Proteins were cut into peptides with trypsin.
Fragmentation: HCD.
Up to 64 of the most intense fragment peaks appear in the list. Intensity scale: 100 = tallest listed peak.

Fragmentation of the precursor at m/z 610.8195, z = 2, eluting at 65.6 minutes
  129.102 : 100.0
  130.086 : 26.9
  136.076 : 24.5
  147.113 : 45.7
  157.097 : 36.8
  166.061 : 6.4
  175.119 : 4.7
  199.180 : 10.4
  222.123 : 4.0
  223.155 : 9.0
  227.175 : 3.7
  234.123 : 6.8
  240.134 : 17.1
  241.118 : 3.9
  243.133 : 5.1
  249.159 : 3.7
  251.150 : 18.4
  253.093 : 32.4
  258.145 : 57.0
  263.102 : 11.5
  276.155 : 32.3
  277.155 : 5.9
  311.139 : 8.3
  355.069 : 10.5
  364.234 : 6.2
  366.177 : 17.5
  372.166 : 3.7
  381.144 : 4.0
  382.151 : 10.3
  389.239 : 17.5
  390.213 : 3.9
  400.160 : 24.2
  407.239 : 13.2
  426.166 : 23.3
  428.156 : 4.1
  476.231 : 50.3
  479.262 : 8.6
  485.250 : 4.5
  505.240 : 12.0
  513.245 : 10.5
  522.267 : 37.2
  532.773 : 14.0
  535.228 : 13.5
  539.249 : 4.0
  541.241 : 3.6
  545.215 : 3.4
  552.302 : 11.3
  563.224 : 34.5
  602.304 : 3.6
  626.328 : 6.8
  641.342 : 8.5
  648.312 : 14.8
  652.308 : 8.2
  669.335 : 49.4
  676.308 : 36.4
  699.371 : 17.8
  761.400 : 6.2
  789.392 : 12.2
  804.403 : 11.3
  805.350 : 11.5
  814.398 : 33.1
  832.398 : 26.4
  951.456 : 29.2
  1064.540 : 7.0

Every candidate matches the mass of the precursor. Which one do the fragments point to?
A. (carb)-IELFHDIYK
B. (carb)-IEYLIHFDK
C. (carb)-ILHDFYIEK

Answer: C
Matched b and y fragment ions: 4 for A, 4 for B and 15 for C.

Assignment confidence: 0.99
Marked peaks: 129.102 is a1; 130.086 is y1-NH3; 136.076 is Imm-Y; 147.113 is y1; 157.097 is b1; 223.155 is LH-CO internal; 243.133 is IE internal; 249.159 is YI-CO internal; 251.150 is LH internal; 253.093 is HD internal; 258.145 is y2-H2O; 263.102 is DF internal; 276.155 is y2; 277.155 is YI internal; 311.139 is FY internal; 366.177 is LHD internal; 389.239 is y3; 400.160 is HDF internal; 407.239 is b3; 426.166 is DFY internal; 476.231 is y7^2; 513.245 is LHDF internal; 522.267 is b4; 532.773 is y8^2; 539.249 is DFYI internal; 552.302 is y4; 563.224 is HDFY internal; 602.304 is precursor-NH3^2; 641.342 is a5; 669.335 is b5; 699.371 is y5; 804.403 is a6; 814.398 is y6; 832.398 is b6; 951.456 is y7; 1064.540 is y8